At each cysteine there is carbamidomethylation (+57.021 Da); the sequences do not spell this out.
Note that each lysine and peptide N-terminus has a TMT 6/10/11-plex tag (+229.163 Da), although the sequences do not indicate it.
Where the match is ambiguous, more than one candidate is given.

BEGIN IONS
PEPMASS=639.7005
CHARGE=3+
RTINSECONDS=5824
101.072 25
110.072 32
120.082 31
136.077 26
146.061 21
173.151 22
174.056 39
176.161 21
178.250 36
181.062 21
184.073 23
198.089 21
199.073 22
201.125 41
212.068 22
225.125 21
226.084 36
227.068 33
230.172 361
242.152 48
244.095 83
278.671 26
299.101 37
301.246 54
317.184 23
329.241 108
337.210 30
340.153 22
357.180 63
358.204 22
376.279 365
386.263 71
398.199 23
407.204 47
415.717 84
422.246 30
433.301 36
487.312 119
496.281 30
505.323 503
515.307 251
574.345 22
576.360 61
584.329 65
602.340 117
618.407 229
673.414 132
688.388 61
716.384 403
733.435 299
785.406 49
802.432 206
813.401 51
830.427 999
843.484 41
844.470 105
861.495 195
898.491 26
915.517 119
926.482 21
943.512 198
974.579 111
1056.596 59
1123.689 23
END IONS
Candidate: VGESNNILQDIEK
ID confidence: 0.99
PTMs: only the fixed ones | Precursor error: +9.2 ppm | Intensity explained: 83% | Cleavages seen: 12 of 12 | Protein match: Transcriptional regulator, LysR family (Dhaf_4911, B8G0G9) | Location: 126-138 | Species: Desulfitobacterium hafniense | Neutral mass: 1916.080 Da | Stretches of unproven order: none
Fragment annotation:
m/z 101.072: imm. Q
m/z 230.172: intact tag
m/z 242.152: int LQ
m/z 244.095: int QD
m/z 301.246: a_1
m/z 329.241: b_1
m/z 357.180: int LQD
m/z 376.279: y_1
m/z 386.263: b_2
m/z 422.246: y_5-H2O^2
m/z 487.312: a_3
m/z 505.323: y_2
m/z 515.307: b_3
m/z 574.345: a_4
m/z 584.329: b_4-H2O
m/z 602.340: b_4
m/z 618.407: y_3
m/z 688.388: a_5
m/z 716.384: b_5
m/z 733.435: y_4
m/z 802.432: a_6
m/z 813.401: b_6-NH3
m/z 830.427: b_6
m/z 843.484: y_5-H2O
m/z 844.470: y_5-NH3
m/z 861.495: y_5
m/z 915.517: a_7
m/z 926.482: b_7-NH3
m/z 943.512: b_7
m/z 974.579: y_6
m/z 1056.596: b_8

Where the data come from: The sample analysed here came from Desulfitobacterium hafniense DCB-2. Recorded for this sample: strain: DCB-2; material: cells; extract: OFF-Gel peptide fraction; fraction: 01. The enzyme used for digestion was trypsin. The instrument was Orbitrap Fusion Lumos, and the fragmentation method was HCD.